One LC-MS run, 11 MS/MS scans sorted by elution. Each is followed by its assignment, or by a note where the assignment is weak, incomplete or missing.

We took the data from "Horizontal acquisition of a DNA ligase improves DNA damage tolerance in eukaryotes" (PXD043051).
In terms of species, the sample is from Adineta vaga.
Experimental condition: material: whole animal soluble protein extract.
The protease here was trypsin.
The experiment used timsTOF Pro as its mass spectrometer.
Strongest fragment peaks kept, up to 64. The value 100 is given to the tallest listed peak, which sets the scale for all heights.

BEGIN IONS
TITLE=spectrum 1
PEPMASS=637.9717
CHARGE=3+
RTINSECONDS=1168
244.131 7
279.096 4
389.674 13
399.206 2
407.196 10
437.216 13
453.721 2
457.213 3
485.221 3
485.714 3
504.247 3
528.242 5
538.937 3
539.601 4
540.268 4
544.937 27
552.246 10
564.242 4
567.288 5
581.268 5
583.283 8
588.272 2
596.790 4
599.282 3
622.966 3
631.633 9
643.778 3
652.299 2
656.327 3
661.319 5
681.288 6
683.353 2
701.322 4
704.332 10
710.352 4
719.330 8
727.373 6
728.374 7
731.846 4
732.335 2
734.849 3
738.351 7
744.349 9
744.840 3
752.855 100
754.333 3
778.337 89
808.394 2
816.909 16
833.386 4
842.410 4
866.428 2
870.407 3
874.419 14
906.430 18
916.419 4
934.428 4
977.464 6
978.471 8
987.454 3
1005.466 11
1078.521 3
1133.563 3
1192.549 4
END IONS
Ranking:
1. YDKPSQNTAKPEDFDR selected as M+1 [0.98]
Molecular formula: C82H123N23O30; Cleavages seen: 12 of 15; Order not fixed by the main ion series: S5-Q6, F14-R16
Assignments:
mz,ion
437.216,y3
552.246,y4
681.288,y5
778.337,y6
389.674,y6²⁺
906.430,y7
453.721,y7²⁺
977.464,y8
1078.521,y9
1192.549,y10
596.790,y10²⁺
704.332,y12²⁺
752.855,y13²⁺
816.909,y14²⁺
544.937,y14³⁺
874.419,y15²⁺
583.283,y15³⁺
279.096,b2
407.196,b3
504.247,b4
719.330,b6
833.386,b7
934.428,b8
1005.466,b9
1133.563,b10
567.288,b10²⁺
588.272,y10-NH3²⁺
652.299,y11-NH3²⁺
744.349,y13-NH3²⁺
808.394,y14-NH3²⁺
701.322,b6-H2O
916.419,b8-H2O
987.454,b9-H2O
631.633,p-H2O³⁺
244.131,int. DK
528.242,int. PSQNT
599.282,int. PSQNTA
978.471,y8 M+1

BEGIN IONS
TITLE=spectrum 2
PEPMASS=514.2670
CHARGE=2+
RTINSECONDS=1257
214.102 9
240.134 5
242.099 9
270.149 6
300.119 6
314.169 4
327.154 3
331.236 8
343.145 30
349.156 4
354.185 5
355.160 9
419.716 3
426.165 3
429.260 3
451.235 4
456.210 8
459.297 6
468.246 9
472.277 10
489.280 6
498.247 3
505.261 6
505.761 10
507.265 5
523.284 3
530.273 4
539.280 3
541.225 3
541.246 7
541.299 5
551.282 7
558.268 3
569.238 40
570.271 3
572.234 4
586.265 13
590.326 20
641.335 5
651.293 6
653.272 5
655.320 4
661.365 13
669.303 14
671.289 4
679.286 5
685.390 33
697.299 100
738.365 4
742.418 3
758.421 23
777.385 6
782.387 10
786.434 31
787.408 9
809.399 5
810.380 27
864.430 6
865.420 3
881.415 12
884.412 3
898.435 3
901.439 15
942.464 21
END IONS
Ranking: none found

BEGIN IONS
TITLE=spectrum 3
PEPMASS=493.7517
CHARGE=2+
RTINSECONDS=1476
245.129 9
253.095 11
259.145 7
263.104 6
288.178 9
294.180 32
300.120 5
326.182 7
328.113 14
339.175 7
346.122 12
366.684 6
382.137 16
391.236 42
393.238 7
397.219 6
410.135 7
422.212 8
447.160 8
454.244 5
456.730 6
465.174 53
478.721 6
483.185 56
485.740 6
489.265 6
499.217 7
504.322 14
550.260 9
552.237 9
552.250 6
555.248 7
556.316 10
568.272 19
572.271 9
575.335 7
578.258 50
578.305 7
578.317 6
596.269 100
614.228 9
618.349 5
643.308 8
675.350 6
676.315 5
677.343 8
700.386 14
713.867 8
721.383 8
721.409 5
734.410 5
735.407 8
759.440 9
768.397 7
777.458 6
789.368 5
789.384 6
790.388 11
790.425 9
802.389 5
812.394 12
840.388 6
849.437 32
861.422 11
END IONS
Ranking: unidentified

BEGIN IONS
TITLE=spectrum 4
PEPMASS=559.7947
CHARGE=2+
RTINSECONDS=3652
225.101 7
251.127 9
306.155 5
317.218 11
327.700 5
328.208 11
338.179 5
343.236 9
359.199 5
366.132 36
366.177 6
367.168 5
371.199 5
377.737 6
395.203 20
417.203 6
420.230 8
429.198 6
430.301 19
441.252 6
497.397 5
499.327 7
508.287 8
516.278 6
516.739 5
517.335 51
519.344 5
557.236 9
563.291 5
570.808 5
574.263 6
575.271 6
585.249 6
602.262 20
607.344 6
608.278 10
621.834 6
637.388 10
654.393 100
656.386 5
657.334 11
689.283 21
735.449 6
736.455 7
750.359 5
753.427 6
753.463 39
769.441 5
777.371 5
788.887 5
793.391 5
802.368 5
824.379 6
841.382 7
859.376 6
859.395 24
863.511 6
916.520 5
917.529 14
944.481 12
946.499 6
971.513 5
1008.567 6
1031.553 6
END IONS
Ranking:
1. SDYVHSLGLK [0.99]
Molecular formula: C50H79N13O16; Mass error: -1.7 ppm; Cleavages seen: 8 of 9; Cleavage: one end was not made by the enzyme; Order not fixed by the main ion series: L9-K10
Assignments:
mz,ion
317.218,y3
430.301,y4
517.335,y5
654.393,y6
327.700,y6²⁺
753.463,y7
916.520,y8
1031.553,y9
516.278,y9²⁺
366.132,b3
602.262,b5
689.283,b6
802.368,b7
859.395,b8
499.327,y5-H2O
735.449,y7-H2O
841.382,b8-H2O
574.263,a5
395.203,int. HSLG

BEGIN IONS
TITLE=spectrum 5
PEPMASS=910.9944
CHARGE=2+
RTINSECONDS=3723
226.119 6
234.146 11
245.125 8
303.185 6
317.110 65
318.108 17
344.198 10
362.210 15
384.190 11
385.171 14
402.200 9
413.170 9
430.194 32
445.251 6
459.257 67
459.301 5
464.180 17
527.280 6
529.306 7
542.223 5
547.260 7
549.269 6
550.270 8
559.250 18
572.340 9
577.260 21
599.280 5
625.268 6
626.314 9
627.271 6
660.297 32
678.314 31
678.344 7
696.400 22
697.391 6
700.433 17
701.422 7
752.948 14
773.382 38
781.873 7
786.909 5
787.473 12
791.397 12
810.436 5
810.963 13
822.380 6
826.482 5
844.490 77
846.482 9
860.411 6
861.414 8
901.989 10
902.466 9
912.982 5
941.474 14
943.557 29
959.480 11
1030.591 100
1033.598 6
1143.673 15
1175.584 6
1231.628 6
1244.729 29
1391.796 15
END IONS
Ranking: unknown

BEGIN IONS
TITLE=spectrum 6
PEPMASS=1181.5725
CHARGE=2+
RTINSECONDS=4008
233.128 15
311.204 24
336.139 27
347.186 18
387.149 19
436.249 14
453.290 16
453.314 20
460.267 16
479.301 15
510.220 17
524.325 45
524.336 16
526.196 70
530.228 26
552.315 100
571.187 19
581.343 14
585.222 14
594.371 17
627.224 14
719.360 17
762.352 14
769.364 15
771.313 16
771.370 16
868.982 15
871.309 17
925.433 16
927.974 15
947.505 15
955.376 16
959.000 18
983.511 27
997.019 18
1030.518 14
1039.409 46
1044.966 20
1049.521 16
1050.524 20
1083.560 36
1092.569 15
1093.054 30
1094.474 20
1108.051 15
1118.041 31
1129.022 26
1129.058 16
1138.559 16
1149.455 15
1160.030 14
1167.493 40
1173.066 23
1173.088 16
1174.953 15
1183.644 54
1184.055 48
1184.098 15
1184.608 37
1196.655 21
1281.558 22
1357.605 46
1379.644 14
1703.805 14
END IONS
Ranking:
1. AGPALAAGC[+57.0215]TIVIKPAEDTPYSC[+57.0215] [0.60]
Assignments:
mz,ion
526.196,y4
871.309,y7
1039.409,y9
1167.493,y10
1379.644,y12
552.315,b7
769.364,b9
983.511,b11
1092.569,b22²⁺
959.000,b20-NH3²⁺
1083.560,b22-H2O²⁺
1173.066,p-NH3²⁺

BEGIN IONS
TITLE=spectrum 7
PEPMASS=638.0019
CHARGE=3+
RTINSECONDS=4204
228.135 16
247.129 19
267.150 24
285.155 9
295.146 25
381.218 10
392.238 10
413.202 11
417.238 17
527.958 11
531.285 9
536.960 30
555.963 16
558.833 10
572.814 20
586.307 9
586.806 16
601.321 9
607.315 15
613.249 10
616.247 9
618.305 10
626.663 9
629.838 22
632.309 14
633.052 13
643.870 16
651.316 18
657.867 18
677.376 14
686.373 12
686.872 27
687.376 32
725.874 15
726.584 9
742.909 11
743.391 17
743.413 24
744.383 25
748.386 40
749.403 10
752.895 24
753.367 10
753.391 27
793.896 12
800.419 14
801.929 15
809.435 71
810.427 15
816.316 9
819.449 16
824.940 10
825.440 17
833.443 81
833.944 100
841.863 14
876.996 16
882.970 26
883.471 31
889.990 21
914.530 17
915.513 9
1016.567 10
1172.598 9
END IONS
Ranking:
1. FFLNETPK[+57.0215]HPLNLGLD [0.50]
2. FFLNETPKH[+57.0215]PLNLGLD [0.20]
Localization is not certain.
Assignments for the leading candidate:
mz,ion
247.129,y2
417.238,y4
531.285,y5
752.895,y13²⁺
809.435,y14²⁺
882.970,y15²⁺
295.146,b2
651.316,b5
586.307,b9²⁺
748.386,b12²⁺
833.443,b14²⁺
889.990,b15²⁺
686.872,y12-H2O²⁺
744.383,y13-NH3²⁺
800.419,y14-H2O²⁺
824.940,b14-NH3²⁺
267.150,a2
285.155,int. NLG
687.376,y12-H2O²⁺ M+1
753.391,y13²⁺ M+1
825.440,b14-NH3²⁺ M+1
833.944,b14²⁺ M+1
883.471,y15²⁺ M+1

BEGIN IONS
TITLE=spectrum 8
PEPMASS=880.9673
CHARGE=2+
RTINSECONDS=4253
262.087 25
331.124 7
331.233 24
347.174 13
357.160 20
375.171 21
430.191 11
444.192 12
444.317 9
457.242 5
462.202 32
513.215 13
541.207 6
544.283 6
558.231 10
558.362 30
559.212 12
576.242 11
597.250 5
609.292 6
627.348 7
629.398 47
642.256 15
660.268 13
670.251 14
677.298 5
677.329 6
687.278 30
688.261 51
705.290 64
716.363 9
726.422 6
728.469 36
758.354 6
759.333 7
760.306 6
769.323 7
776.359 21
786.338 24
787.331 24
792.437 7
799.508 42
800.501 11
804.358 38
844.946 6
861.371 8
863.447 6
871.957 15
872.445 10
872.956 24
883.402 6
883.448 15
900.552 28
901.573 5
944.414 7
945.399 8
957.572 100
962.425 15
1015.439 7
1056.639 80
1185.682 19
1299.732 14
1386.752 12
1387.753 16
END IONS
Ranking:
1. C[+71.0371]SLSNEVGTAIANIGLK [0.75]
Assignments:
mz,ion
728.469,y7
799.508,y8
900.552,y9
957.572,y10
1056.639,y11
1185.682,y12
1299.732,y13
1386.752,y14
262.087,b2
375.171,b3
462.202,b4
576.242,b5
705.290,b6
804.358,b7
861.371,b8
962.425,b9
357.160,b3-H2O
444.192,b4-H2O
558.231,b5-H2O
559.212,b5-NH3
687.278,b6-H2O
688.261,b6-NH3
786.338,b7-H2O
787.331,b7-NH3
944.414,b9-H2O
945.399,b9-NH3
1015.439,b10-H2O
347.174,a3
776.359,a7
871.957,p-H2O²⁺
872.445,p-NH3²⁺
331.124,int. SNE
430.191,int. SNEV
1387.753,y14 M+1

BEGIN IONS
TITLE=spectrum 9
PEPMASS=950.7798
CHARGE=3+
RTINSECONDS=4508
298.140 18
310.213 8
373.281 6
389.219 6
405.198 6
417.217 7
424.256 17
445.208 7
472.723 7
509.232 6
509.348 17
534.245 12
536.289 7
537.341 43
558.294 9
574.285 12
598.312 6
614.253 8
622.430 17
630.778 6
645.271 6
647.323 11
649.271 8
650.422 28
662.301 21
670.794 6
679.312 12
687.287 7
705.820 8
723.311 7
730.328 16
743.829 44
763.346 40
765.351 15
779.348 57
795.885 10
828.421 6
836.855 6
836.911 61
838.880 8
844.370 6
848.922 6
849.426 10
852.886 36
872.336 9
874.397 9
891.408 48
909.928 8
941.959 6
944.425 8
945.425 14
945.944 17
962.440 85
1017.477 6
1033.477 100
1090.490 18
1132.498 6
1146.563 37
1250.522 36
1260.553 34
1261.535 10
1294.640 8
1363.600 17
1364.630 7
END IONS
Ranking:
1. FLQFVDHDEEPEAFIAAQIQ[+0.9840]EEDK selected as M+1 [0.35]
Assignments:
mz,ion
649.271,y5
389.219,b3
536.289,b4
1260.553,b10
630.778,b10²⁺
679.312,b11²⁺
743.829,b12²⁺
779.348,b13²⁺
852.886,b14²⁺
472.723,y8-NH3²⁺
670.794,b11-NH3²⁺
844.370,b14-NH3²⁺
944.425,p-H2O³⁺
298.140,int. PEA
445.208,int. PEAF
558.294,int. PEAFI

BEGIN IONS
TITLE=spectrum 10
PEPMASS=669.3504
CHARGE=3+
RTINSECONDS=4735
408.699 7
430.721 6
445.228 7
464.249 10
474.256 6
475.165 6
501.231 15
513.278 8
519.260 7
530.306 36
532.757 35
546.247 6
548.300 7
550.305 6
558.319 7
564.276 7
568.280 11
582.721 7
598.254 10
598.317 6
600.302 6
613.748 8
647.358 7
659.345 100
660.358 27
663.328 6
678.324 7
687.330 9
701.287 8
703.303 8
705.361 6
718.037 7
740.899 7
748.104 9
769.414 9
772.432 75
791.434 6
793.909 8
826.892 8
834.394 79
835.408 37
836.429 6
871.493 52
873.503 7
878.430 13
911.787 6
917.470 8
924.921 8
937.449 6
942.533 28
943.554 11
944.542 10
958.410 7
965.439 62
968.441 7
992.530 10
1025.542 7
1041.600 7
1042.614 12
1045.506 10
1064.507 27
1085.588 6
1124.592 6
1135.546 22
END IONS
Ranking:
1. KE[+14.0157]QD[+14.0157]ASFMVAVLEQQVR [0.55]
2. K[+14.0157]EQD[+14.0157]ASFMVAVLEQQVR [0.20]
3. K[+14.0157]E[+14.0157]QDASFMVAVLEQQVR [0.10]
Localization is not certain.
Assignments for the leading candidate:
mz,ion
530.306,y4
659.345,y5
772.432,y6
871.493,y7
942.533,y8
1041.600,y9
660.358,y11²⁺
600.302,b5
687.330,b6
834.394,b7
965.439,b8
1064.507,b9
532.757,b9²⁺
1135.546,b10
568.280,b10²⁺
513.278,y4-NH3
408.699,b7-H2O²⁺
937.449,a8

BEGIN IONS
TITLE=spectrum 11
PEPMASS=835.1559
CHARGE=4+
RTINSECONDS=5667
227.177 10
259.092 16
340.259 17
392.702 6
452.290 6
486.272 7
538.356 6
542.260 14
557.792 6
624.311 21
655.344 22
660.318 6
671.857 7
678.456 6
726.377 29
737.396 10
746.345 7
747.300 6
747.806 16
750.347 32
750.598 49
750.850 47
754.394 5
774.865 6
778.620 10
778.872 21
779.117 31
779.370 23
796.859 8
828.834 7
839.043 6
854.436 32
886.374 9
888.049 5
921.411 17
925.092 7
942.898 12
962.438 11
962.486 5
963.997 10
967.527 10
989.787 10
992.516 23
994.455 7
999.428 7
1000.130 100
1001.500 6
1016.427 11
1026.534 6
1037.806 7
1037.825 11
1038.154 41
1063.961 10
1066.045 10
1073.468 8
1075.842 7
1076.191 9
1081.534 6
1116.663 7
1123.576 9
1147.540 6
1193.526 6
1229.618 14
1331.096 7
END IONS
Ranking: no confident match